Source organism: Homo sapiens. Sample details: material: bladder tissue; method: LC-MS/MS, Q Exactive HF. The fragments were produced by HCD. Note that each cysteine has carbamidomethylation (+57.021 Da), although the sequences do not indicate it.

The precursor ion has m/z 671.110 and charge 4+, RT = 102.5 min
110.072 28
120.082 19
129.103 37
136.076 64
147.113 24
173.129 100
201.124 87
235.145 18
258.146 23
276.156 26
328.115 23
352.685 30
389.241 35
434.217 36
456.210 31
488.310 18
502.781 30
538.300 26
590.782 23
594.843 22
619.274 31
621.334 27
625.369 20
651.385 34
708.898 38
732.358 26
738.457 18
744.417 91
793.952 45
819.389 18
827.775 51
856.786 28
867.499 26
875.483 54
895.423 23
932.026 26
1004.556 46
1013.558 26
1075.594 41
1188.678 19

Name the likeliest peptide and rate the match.
ISPDDKYIYVADILAHEIHVLEK
Estimated confidence: 99%

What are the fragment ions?
- imm(H), 110.072
- y1-H2O, 129.103
- imm(Y), 136.076
- y1, 147.113
- a2, 173.129
- b2, 201.124
- y2-H2O, 258.146
- y2, 276.156
- int. PDD, 328.115
- y3, 389.241
- int. PDDK, 456.210
- y4, 488.310
- y8++, 502.781
- y9++, 538.300
- y10++, 594.843
- int. PDDKY, 619.274
- y5, 625.369
- y11++, 651.385
- y12++, 708.898
- int. PDDKYI, 732.358
- y6, 738.457
- y13++, 744.417
- y14++, 793.952
- b7, 819.389
- y21+++, 827.775
- y22+++, 856.786
- y7, 867.499
- y15++, 875.483
- y16++, 932.026
- y8, 1004.556
- y17++, 1013.558
- y9, 1075.594
- y10, 1188.678

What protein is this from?
Serum paraoxonase/arylesterase 2 (PON2, Q15165), residues 227 to 249.